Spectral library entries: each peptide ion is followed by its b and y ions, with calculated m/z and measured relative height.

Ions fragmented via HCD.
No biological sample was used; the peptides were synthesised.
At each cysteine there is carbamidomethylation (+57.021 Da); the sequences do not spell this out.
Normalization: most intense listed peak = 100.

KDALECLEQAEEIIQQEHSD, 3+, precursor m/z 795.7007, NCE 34
• {134.045, 2} (y1)
• {221.077, 7} (y2)
• {244.129, 14} (b2)
• {315.166, 11} (b3)
• {358.136, 100} (y3)
• {415.707, 7} (b7^2+)
• {428.250, 27} (b4)
• {428.693, 7} (y7^2+)
• {480.229, 16} (b8^2+)
• {487.178, 38} (y4)
• {544.258, 20} (b9^2+)
• {557.293, 40} (b5)
• {579.777, 30} (b10^2+)
• {615.237, 45} (y5)
• {644.298, 14} (b11^2+)
• {708.819, 16} (b12^2+)
• {717.324, 42} (b6)
• {743.295, 57} (y6)
• {830.408, 51} (b7)
• {856.380, 91} (y7)
• {959.450, 46} (b8)
• {969.464, 30} (y8)
• {1071.486, 2} (y18^2+)
• {1087.509, 24} (b9)
• {1098.506, 19} (y9)
• {1158.546, 14} (b10)
• {1227.549, 9} (y10)
• {1287.589, 8} (b11)
• {1298.586, 4} (y11)
• {1416.631, 12} (b12)

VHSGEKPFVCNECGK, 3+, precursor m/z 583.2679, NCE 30
• {147.113, 3} (y1)
• {204.134, 7} (y2)
• {237.135, 62} (b2)
• {324.167, 6} (b3)
• {364.165, 11} (y3)
• {368.193, 1} (b7^2+)
• {384.144, 1} (y6^2+)
• {441.727, 6} (b8^2+)
• {491.261, 2} (b9^2+)
• {493.208, 3} (y4)
• {510.231, 4} (b5)
• {555.739, 14} (y9^2+)
• {607.250, 8} (y5)
• {619.786, 10} (y10^2+)
• {638.326, 3} (b6)
• {684.308, 2} (y11^2+)
• {712.818, 11} (y12^2+)
• {756.334, 100} (y13^2+)
• {767.281, 27} (y6)
• {824.864, 5} (y14^2+)
• {866.349, 16} (y7)
• {1013.418, 8} (y8)
• {1110.471, 46} (y9)

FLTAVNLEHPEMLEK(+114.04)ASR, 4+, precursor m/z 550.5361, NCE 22
• {175.119, 2} (y1)
• {261.160, 38} (b2)
• {288.167, 3} (y4^2+)
• {333.188, 7} (y3)
• {352.688, 2} (y5^2+)
• {362.207, 6} (b3)
• {409.230, 1} (y6^2+)
• {433.245, 1} (b4)
• {556.611, 5} (y13^3+)
• {575.326, 5} (y4)
• {587.798, 5} (y9^2+)
• {589.633, 20} (y14^3+)
• {613.312, 15} (y15^3+)
• {626.322, 1} (b11^2+)
• {646.995, 100} (y16^3+)
• {656.327, 4} (y10^2+)
• {684.690, 7} (y17^3+)
• {691.842, 2} (b12^2+)
• {704.369, 5} (y5)
• {720.849, 8} (y11^2+)
• {748.384, 1} (b13^2+)
• {777.391, 6} (y12^2+)
• {817.453, 1} (y6)
• {834.412, 30} (y13^2+)
• {883.946, 30} (y14^2+)
• {919.465, 5} (y15^2+)
• {969.989, 1} (y16^2+)
• {1174.589, 1} (y9)

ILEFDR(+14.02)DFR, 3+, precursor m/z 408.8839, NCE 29
• {175.119, 8} (y1)
• {227.175, 5} (b2)
• {304.169, 19} (y4^2+)
• {322.187, 100} (y2)
• {361.683, 2} (y5^2+)
• {435.217, 17} (y6^2+)
• {437.214, 3} (y3)
• {499.738, 65} (y7^2+)
• {556.280, 88} (y8^2+)

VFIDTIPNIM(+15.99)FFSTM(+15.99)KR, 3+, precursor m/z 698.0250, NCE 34
• {175.119, 10} (y1)
• {247.144, 64} (b2)
• {303.214, 3} (y2)
• {360.228, 4} (b3)
• {450.249, 2} (y3)
• {475.255, 2} (b4)
• {540.254, 2} (y8^2+)
• {551.297, 3} (y4)
• {576.303, 3} (b5)
• {596.796, 6} (y9^2+)
• {638.329, 21} (y5)
• {653.818, 6} (y10^2+)
• {689.387, 2} (b6)
• {702.344, 100} (y11^2+)
• {758.886, 7} (y12^2+)
• {785.397, 13} (y6)
• {809.410, 2} (y13^2+)
• {866.923, 5} (y14^2+)
• {923.466, 3} (y15^2+)
• {932.466, 17} (y7)
• {1079.501, 12} (y8)
• {1192.585, 4} (y9)
• {1306.628, 2} (y10)
• {1403.681, 20} (y11)

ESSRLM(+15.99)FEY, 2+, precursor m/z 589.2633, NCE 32
• {182.081, 100} (y1)
• {217.082, 5} (b2)
• {311.124, 5} (y2)
• {360.671, 4} (b6^2+)
• {434.205, 3} (b7^2+)
• {460.215, 18} (b4)
• {573.299, 15} (b5)
• {720.334, 79} (b6)
• {867.403, 55} (b7)
• {961.445, 9} (y7)
• {996.445, 64} (b8)
• {1048.477, 5} (y8)

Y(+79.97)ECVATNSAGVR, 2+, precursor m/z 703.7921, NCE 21
• {175.119, 10} (y1)
• {274.187, 2} (y2)
• {331.209, 11} (y3)
• {373.080, 21} (b2)
• {402.246, 6} (y4)
• {489.278, 12} (y5)
• {517.756, 38} (y10^2+)
• {533.110, 35} (b3)
• {582.277, 2} (y11^2+)
• {603.321, 19} (y6)
• {632.179, 28} (b4)
• {703.216, 13} (b5)
• {704.369, 33} (y7)
• {775.406, 100} (y8)
• {804.263, 8} (b6)
• {874.474, 28} (y9)
• {918.306, 4} (b7)
• {1005.338, 3} (b8)
• {1034.505, 21} (y10)
• {1076.375, 3} (b9)
• {1232.465, 6} (b11)